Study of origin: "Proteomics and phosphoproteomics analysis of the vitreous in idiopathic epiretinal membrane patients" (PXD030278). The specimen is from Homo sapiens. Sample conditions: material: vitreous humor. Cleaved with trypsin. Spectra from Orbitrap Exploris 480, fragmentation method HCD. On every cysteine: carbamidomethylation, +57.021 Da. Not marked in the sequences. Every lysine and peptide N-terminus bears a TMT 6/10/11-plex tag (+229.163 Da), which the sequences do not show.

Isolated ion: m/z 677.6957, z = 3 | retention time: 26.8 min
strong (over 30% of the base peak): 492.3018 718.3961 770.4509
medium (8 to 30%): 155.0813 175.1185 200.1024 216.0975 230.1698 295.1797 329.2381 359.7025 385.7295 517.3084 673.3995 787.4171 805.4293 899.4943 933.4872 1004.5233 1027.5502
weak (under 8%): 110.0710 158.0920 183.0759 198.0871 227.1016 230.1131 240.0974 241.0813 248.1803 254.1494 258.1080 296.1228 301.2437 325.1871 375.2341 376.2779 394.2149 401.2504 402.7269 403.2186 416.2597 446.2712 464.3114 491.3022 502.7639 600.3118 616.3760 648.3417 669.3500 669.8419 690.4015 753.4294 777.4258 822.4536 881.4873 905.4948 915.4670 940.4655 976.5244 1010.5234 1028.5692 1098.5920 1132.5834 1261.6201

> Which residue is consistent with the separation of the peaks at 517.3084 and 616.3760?
Observed 99.0676, residue mass 99.0684, matched to valine (V).

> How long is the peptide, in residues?
Residues: 17.

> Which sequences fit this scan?
VYPESQAQEPGVAASLR
Assignment confidence: 0.99

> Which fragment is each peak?
175.12,y1+ +R
375.23,y3+ +SL
446.27,y4+ +A
517.31,y5+ +A
616.38,y6+ +V
673.40,y7+ +G
770.45,y8+ +P
385.73,y8++
899.49,y9+ +E
1027.55,y10+ +Q
1098.59,y11+ +A
329.24,b1+ +V
492.30,b2+ +Y
718.40,b4+ +PE
805.43,b5+ +S
933.49,b6+ +Q
1004.52,b7+ +A
1132.58,b8+ +Q
1261.62,b9+ +E
158.09,y1-NH3+
753.43,y8-NH3+
881.49,y9-H2O+
1010.52,y10-NH3+
648.34,y13-H2O++
787.42,b5-H2O+
301.24,a1+
464.31,a2+
690.40,a4+
905.49,a6+
976.52,a7+
155.08,int. PG
198.09,int. SQ-H2O
200.10,int. QA
216.10,int. SQ
227.10,int. PE
230.11,int. AAS
240.10,int. QE-H2O
254.15,int. PGV
258.11,int. QE
325.19,int. PGVA
230.17,tag ion

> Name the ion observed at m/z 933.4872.
Peak at m/z 933.4872, assigned b6+: the first 6 residues (VYPESQ), charge 1+.

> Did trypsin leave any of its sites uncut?
No, none.

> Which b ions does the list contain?
b1, b2, b4, b5, b6, b7, b8 and b9.